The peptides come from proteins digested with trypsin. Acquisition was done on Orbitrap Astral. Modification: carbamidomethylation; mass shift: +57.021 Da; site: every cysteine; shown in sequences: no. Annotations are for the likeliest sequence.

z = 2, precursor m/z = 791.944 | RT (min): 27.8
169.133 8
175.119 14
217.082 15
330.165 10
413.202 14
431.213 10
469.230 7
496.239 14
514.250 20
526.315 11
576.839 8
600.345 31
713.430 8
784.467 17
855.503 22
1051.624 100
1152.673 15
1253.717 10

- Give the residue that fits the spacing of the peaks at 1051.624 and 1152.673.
  The distance between the peaks is 101.049, which fits the residue mass of threonine (T), 101.048.

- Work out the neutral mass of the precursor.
  M = (m/z − 1.00728) × 2 = 1581.873 Da.

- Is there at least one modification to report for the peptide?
  No reportable modification.

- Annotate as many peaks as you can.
  * 175.12 = y1 +R
* 600.35 = y5
* 713.43 = y6 +L
* 784.47 = y7 +A
* 855.50 = y8 +A
* 1051.62 = y10 +PV
* 526.32 = y10++
* 1152.67 = y11 +T
* 576.84 = y11++
* 1253.72 = y12 +T
* 217.08 = b2 +TD
* 330.17 = b3 +L
* 431.21 = b4 +T
* 413.20 = b4-H2O
* 514.25 = b5-H2O

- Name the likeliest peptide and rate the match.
  TDLTTPVAALPSLQR (99%)